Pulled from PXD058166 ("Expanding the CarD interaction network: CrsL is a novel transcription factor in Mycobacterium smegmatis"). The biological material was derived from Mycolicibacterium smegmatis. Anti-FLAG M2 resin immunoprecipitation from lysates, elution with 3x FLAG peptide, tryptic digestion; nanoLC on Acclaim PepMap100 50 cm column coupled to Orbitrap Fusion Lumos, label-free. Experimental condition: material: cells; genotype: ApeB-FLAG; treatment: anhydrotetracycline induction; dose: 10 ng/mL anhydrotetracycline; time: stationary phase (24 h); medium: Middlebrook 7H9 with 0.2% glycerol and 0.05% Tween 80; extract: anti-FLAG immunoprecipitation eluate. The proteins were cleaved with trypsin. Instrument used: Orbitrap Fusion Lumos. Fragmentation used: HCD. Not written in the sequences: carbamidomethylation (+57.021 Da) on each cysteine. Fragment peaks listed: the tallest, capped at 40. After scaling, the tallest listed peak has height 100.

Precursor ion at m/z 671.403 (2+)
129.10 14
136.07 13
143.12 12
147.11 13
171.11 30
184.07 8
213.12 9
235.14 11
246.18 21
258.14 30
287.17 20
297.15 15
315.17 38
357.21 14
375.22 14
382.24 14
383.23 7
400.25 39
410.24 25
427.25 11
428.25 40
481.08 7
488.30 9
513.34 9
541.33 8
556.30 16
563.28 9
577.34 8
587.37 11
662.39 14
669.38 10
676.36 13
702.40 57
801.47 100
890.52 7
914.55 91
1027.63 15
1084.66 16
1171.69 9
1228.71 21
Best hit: IGSGLLVDVIEVK, confident, 99%
PTMs: none; Molecular formula: C61H108N14O19; Matched intensity: 85%; Bonds covered: 12 of 12; Protein match: Electron transfer flavoprotein alpha-subunit (etfA, I7FZT6); Organism: Mycolicibacterium smegmatis; Neutral mass: 1340.791 Da
Identified fragments: 801.47 = y7, 914.55 = y8, 702.40 = y6, 428.25 = b5, 400.25 = a5, 315.17 = b4, 171.11 = b2, 258.14 = b3, 410.24 = b5-H2O, 246.18 = y2, 1228.71 = y12, 287.17 = a4, 1084.66 = y10, 1027.63 = y9, 297.15 = b4-H2O, 662.39 = p-H2O++, 375.22 = y3, 129.10 = y1-H2O, 357.21 = y3-H2O, 147.11 = y1, 143.12 = a2, 587.37 = y5, 427.25 = LVDV internal, 488.30 = y4, 513.34 = a6, 1171.69 = y11, 577.34 = y11-H2O++, 541.33 = b6